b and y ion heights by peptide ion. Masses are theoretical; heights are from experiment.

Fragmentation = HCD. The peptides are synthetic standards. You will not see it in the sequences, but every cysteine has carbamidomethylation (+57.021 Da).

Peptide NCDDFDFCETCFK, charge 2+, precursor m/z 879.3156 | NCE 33
```text
(147.113 48%) y1
(275.081 70%) b2
(294.181 39%) y2
(390.108 18%) b3
(454.212 61%) y3
(505.135 23%) b4
(555.260 72%) y4
(684.302 49%) y5
(844.333 99%) y6
(991.401 100%) y7
(1106.428 93%) y8
(1253.497 38%) y9
(1368.524 28%) y10
(1483.550 42%) y11
```

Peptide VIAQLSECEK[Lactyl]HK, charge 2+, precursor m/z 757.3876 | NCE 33
```text
(147.113 12%) y1
(213.160 100%) b2
(284.172 34%) y2
(284.197 17%) b3
(412.255 31%) b4
(484.288 19%) y3
(525.340 8%) b5
(613.330 9%) y4
(1030.487 9%) b9
```

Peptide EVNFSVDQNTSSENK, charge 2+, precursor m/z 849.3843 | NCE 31
```text
(147.113 42%) y1
(229.118 42%) b2
(261.156 30%) y2
(343.161 92%) b3
(390.198 3%) y3
(477.230 34%) y4
(490.230 9%) b4
(561.257 1%) y10++
(564.262 38%) y5
(577.262 15%) b5
(665.310 33%) y6
(678.307 4%) y12++
(735.329 1%) y13++
(779.353 24%) y7
(791.357 1%) b7
(907.412 14%) y8
(919.416 5%) b8
(1022.439 59%) y9
(1121.507 53%) y10
(1208.539 100%) y11
(1221.538 7%) b11
(1355.607 10%) y12
(1469.650 3%) y13
```

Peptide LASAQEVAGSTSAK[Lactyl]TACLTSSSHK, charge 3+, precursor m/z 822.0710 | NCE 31
```text
(147.113 79%) y1
(185.128 100%) b2
(272.160 66%) b3
(323.661 7%) y6++
(371.204 19%) y3
(471.256 10%) b5
(495.737 3%) y9++
(545.268 14%) y5
(600.299 13%) b6
(646.315 84%) y6
(699.367 39%) b7
(759.400 72%) y7
(770.404 57%) b8
(847.904 11%) y16++
(990.467 18%) y9
(1102.537 8%) b12
(1291.631 5%) y11
(1694.801 4%) y16
```

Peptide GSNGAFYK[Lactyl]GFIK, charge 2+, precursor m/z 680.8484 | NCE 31
```text
(145.061 28%) b2
(147.113 86%) y1
(259.104 13%) b3
(260.197 29%) y2
(316.125 21%) b4
(387.162 17%) b5
(407.265 24%) y3
(449.209 9%) b8++
(464.287 72%) y4
(487.771 10%) y7++
(551.254 1%) b10++
(608.822 1%) y10++
(652.338 4%) y11++
(664.403 67%) y5
(697.294 1%) b7
(827.466 77%) y6
(897.410 3%) b8
(974.535 100%) y7
(1045.572 20%) y8
(1102.593 37%) y9
(1216.636 5%) y10
```

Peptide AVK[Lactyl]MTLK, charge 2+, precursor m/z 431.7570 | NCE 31
```text
(147.113 29%) y1
(171.113 27%) b2
(260.197 12%) y2
(302.162 2%) b5++
(346.704 7%) y5++
(361.245 17%) y3
(371.229 11%) b3
(396.238 18%) y6++
(492.285 24%) y4
(502.269 3%) b4
(603.317 1%) b5
(692.401 100%) y5
(716.401 1%) b6
(791.470 9%) y6
```

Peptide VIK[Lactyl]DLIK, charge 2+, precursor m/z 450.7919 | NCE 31
```text
(147.113 22%) y1
(213.160 13%) b2
(260.197 15%) y2
(344.716 1%) y5++
(373.281 8%) y3
(401.258 22%) y6++
(413.276 3%) b3
(488.308 14%) y4
(528.303 7%) b4
(641.387 4%) b5
(688.424 100%) y5
(801.508 45%) y6
```

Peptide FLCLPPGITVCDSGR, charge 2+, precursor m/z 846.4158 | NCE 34
```text
(175.119 63%) y1
(261.160 19%) b2
(319.172 20%) y3
(421.190 49%) b3
(531.256 7%) y10++
(579.782 43%) y11++
(794.346 13%) y7
(964.452 10%) y9
(1061.504 26%) y10
(1158.557 100%) y11
(1271.641 8%) y12
```

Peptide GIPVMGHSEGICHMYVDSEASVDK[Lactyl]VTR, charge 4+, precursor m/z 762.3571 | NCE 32
```text
(171.113 13%) b2
(175.119 27%) y1
(268.166 3%) b3
(276.167 19%) y2
(288.179 1%) y4++
(345.693 2%) y5++
(367.234 1%) b4
(375.235 15%) y3
(390.197 1%) b8++
(395.227 9%) y6++
(438.743 2%) y7++
(459.213 1%) b13+++
(474.261 3%) y8++
(538.783 1%) y9++
(539.771 2%) b11++
(575.351 24%) y4
(582.299 1%) y10++
(619.786 1%) b12++
(639.812 1%) y11++
(690.378 100%) y5
(753.327 2%) b21+++
(779.387 1%) b8
(786.350 1%) b22+++
(789.446 23%) y6
(835.368 1%) b15++
(876.479 33%) y7
(908.429 1%) b9
(924.421 3%) b25+++
(947.516 10%) y8
(984.943 1%) y16++
(1076.558 3%) y9
(1078.535 5%) b11
(1163.590 1%) y10
(1275.073 2%) y22++
(1278.617 2%) y11
(1540.749 1%) y13
```